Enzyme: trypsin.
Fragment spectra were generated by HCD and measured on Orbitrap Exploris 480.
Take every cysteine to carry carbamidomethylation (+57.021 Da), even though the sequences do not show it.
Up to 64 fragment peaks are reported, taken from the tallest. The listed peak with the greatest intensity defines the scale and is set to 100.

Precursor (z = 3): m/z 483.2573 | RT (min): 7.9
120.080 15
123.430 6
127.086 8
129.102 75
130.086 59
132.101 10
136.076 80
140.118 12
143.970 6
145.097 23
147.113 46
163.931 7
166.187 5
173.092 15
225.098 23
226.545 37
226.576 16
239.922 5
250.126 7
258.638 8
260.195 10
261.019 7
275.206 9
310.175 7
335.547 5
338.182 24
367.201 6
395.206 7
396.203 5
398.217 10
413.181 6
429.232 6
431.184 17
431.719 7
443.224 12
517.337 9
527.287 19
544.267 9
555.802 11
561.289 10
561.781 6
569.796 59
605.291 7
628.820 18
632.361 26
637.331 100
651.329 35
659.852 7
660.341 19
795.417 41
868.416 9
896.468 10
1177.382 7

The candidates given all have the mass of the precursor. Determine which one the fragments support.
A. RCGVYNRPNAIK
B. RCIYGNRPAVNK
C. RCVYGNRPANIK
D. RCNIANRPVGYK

RCNIANRPVGYK, choice D.

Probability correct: 0.99
Assigned peaks: 136.076 (imm. Y) | 129.102 (y1-H2O) | 130.086 (y1-NH3) | 569.796 (b10²⁺) | 147.113 (y1) | 651.329 (b11²⁺) | 431.184 (b3) | 443.224 (b7²⁺) | 561.289 (b10-NH3²⁺) | 544.267 (b4) | 868.416 (b7-NH3) | 310.175 (y2) | 367.201 (y3)